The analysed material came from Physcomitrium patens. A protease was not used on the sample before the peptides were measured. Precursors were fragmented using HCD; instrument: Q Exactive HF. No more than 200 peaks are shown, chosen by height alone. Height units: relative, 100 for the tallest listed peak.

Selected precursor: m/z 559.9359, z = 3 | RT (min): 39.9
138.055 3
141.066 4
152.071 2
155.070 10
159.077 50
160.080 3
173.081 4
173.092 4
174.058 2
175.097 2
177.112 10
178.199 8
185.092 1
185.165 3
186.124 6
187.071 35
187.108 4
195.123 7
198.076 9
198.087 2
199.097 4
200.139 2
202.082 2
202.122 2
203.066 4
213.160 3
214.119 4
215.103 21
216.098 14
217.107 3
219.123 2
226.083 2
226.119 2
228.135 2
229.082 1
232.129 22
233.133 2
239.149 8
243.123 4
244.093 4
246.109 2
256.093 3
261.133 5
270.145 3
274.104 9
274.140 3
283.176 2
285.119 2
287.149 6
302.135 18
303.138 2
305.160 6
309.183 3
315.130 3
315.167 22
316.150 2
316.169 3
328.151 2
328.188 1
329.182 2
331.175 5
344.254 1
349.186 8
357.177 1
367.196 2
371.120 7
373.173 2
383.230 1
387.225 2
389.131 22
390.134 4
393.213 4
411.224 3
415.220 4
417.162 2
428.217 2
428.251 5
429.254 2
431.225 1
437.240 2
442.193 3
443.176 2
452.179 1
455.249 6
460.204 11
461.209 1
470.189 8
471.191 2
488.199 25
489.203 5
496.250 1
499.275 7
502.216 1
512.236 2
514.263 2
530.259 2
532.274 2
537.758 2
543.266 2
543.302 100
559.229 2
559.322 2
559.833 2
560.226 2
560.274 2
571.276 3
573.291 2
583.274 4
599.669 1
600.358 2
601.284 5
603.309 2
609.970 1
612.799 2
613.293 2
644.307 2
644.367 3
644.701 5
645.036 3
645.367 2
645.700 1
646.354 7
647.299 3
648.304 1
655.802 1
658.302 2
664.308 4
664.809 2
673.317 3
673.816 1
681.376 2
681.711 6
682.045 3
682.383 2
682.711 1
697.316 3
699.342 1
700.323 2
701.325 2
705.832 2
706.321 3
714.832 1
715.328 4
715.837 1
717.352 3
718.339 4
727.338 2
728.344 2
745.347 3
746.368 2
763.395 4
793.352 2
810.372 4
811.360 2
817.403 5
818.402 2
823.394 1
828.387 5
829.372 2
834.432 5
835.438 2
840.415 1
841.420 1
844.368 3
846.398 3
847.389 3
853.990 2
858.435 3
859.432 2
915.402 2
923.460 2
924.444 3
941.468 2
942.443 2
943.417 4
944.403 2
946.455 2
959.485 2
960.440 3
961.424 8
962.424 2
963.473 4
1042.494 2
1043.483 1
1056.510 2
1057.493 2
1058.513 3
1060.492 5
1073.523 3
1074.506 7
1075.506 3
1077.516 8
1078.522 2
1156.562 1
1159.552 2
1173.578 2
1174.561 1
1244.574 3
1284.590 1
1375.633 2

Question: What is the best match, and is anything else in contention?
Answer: DASDVINEAKSNTTNV [99%]

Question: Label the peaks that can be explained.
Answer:
- a2, 159.077
- b2, 187.071
- b5, 488.199
- y2, 232.129
- y3-H2O, 315.167
- b4, 389.131
- y2-NH3, 215.103
- internal-SDV, 302.135
- a5, 460.204
- b3, 274.104
- y10, 1077.516
- b5-H2O, 470.189
- b4-H2O, 371.120
- y8, 834.432
- b6, 601.284
- b5 iso1, 489.203
- y8-NH3, 817.403
- y10-NH3, 1060.492
- y9, 963.473
- b7, 715.328
- b13-H2O 2+, 664.308
- internal-SDVI, 415.220
- b4 iso1, 390.134
- b6-H2O, 583.274
- y7, 763.395
- y2-H2O, 214.119
- b8, 844.368
- internal-NEA, 315.130
- b13 2+, 673.317
- b12, 1244.574
- b3-H2O, 256.093
- b7-H2O, 697.316
- a2 iso1, 160.080
- y3-H2O iso1, 316.169
- y10 iso1, 1078.522
- internal-ASDV, 373.173
- b5-H2O iso1, 471.191
- y14 2+, 746.368
- y2 iso1, 233.133
- y8 iso1, 835.438
- y11-NH3, 1173.578
- y3-NH3, 316.150
- y9-NH3, 946.455
- internal-SDV iso1, 303.138
- y8-NH3 iso1, 818.402
- internal-INEA, 428.217
- y5-H2O, 530.259
- a3, 246.109
- b13-H2O 2+ iso1, 664.809
- b9, 915.402
- a6, 573.291
- internal-EAK, 329.182
- a5 iso1, 461.209
- b14-H2O 2+, 714.832
- internal-DVI, 328.188
- b13 2+ iso1, 673.816
- internal-INE, 357.177
- internal-KSNT, 431.225

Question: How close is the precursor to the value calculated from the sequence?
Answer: Referenced to the computed m/z of 559.9357, the error is +0.3 ppm.

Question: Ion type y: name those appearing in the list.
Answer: y2, y7, y8, y9, y10 and y14.